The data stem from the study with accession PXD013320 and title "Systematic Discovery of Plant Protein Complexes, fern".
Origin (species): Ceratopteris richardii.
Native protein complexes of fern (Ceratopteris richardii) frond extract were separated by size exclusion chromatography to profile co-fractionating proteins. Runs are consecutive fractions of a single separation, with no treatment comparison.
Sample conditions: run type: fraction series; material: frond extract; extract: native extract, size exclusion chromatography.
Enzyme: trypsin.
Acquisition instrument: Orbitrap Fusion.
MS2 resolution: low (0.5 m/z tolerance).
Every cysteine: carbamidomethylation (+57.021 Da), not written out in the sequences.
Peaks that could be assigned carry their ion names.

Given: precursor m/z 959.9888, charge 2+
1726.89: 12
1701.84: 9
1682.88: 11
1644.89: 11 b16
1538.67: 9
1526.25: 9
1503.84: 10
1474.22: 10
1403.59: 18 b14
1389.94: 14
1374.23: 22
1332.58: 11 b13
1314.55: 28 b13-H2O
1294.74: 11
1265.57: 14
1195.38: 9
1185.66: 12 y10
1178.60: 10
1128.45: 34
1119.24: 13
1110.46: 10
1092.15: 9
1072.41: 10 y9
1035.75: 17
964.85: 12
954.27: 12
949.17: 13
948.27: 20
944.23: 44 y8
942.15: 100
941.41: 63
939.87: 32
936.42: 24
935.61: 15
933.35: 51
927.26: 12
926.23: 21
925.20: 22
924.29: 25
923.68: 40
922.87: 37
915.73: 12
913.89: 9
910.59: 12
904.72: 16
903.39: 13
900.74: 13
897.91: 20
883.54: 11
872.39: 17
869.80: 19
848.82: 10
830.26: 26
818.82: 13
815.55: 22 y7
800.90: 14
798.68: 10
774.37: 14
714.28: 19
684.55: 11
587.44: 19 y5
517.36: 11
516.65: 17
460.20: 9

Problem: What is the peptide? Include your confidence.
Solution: ASTATSSQLQEEVAQLQK [very high]

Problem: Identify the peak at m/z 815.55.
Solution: Peak at m/z 815.55, assigned y7: the last 7 residues (EVAQLQK), charge 1+.

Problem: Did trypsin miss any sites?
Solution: Zero.